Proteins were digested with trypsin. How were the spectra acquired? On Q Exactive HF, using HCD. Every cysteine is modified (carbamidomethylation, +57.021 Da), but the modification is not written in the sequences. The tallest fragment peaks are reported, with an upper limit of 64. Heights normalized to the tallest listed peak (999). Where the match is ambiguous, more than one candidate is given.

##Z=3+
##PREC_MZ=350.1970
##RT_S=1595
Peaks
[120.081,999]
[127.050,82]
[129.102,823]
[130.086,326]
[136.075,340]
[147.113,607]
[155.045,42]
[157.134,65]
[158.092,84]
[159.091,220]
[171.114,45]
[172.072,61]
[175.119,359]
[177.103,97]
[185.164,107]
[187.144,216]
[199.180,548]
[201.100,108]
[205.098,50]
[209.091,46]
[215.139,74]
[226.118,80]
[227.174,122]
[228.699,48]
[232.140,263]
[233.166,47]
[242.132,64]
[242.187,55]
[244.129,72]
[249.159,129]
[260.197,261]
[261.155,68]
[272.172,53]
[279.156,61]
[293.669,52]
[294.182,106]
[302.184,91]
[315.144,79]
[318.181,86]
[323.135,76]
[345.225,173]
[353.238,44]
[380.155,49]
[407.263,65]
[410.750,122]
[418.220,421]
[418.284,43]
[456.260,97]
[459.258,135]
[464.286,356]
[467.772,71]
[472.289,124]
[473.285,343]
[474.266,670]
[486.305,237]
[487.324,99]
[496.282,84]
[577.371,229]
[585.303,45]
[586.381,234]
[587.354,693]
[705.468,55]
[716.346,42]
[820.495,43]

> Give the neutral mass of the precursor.
The calculation (m/z − 1.00728) × 3 returns 1047.569 Da.

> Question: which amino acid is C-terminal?
K, that is, lysine.

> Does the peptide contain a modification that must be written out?
No, none.

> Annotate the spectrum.
147.113 (y1), 260.197 (y2), 407.263 (y3), 464.286 (y4), 577.371 (y5), 705.468 (y6), 353.238 (y6^2), 820.495 (y7), 410.750 (y7^2), 467.772 (y8^2), 496.282 (y9^2), 585.303 (b6), 129.102 (y1-H2O), 130.086 (y1-NH3), 242.187 (y2-H2O), 459.258 (y8-NH3^2), 201.100 (a3), 318.181 (internal LGF), 120.081 (F immonium)

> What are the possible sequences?
GGNDKLGFIK
Posterior probability: 0.99
Could also be: -

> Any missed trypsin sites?
Count: 1. Location: after K5.

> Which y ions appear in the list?
y1, y2, y3, y4, y5, y6, y7, y8 and y9.

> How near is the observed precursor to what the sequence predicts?
The calculated m/z comes out at 350.1977, for an error of -2.0 ppm.

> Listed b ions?
b6.